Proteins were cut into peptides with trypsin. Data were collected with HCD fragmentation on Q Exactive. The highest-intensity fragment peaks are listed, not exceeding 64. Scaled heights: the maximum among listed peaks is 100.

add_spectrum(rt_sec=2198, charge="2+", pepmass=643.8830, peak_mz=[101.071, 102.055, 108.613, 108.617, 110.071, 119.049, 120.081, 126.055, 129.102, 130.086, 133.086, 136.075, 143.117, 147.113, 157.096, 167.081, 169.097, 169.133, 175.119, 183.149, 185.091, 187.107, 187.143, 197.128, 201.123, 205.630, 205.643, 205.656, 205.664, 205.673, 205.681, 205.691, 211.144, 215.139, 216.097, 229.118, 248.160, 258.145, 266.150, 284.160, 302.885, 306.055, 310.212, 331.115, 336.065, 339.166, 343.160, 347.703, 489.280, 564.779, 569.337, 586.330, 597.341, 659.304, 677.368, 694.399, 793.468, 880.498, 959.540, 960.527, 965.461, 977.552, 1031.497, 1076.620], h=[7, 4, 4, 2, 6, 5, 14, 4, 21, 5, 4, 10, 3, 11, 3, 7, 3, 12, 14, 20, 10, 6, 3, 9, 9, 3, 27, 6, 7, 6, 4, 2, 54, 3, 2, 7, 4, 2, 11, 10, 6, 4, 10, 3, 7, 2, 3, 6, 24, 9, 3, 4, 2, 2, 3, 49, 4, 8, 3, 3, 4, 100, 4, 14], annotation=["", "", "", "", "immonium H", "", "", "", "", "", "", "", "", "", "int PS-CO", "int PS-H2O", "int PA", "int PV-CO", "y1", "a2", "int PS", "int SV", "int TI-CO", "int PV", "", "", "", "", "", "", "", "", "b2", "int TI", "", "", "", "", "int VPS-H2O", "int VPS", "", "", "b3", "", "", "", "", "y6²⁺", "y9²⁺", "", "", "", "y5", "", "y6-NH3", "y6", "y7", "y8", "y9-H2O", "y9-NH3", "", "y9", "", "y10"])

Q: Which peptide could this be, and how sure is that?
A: LPVPSVPATIHR
Est. probability: 0.99
Other candidates: none in contention

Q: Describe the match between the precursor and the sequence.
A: Taking 643.8826 as the calculated m/z, the error equals +0.6 ppm.

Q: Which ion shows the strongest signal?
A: The ion y9 accounts for m/z 977.552: the last 9 residues (PSVPATIHR), charge 1+.

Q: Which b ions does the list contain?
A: b2 and b3.